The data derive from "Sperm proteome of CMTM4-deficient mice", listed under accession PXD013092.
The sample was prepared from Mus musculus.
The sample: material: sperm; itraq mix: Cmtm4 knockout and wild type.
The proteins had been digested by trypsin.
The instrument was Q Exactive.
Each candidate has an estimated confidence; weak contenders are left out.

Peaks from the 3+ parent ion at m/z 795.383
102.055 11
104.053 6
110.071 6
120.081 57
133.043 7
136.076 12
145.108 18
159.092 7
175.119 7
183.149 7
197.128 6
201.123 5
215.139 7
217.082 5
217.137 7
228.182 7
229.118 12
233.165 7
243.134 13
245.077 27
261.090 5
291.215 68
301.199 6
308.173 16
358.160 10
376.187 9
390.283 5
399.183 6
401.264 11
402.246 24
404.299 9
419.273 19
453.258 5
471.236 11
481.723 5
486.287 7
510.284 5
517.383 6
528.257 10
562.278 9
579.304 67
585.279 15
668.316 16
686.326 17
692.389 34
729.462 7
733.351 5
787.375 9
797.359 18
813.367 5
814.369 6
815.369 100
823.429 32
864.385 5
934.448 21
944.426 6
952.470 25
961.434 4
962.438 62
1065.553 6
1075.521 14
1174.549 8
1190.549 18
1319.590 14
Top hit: (itraq4)-YYGGTEFIDELEMLC(cam)QK(itraq4) [99%]
Modifications: an iTRAQ 4-plex tag on the N-terminus, carbamidomethylation on C15 and an iTRAQ 4-plex tag on K17
Formula: C101[13C]6H162N22[15N]2O33S2
Backbone bonds with an ion: 16 of 16
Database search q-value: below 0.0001
Organism: Mus musculus
What each peak is: 291.215 y1 | 419.273 y2 | 579.304 y3 | 692.389 y4 | 823.429 y5 | 952.470 y6 | 1065.553 y7 | 308.173 b1 | 471.236 b2 | 528.257 b3 | 585.279 b4 | 686.326 b5 | 815.369 b6 | 962.438 b7 | 1075.521 b8 | 1190.549 b9 | 1319.590 b10 | 401.264 y2-H2O | 402.246 y2-NH3 | 562.278 y3-NH3 | 668.316 b5-H2O | 797.359 b6-H2O | 944.426 b7-H2O | 787.375 a6 | 934.448 a7 | 201.123 internal-ID-CO | 215.139 internal-EL-CO | 217.082 internal-DE-CO | 229.118 internal-ID | 243.134 internal-EL | 245.077 internal-DE | 261.090 internal-EM | 358.160 internal-IDE | 376.187 internal-FID | 102.055 immonium E | 104.053 immonium M | 120.081 immonium F | 133.043 immonium C(cam) | 136.076 immonium Y | 145.108 intact tag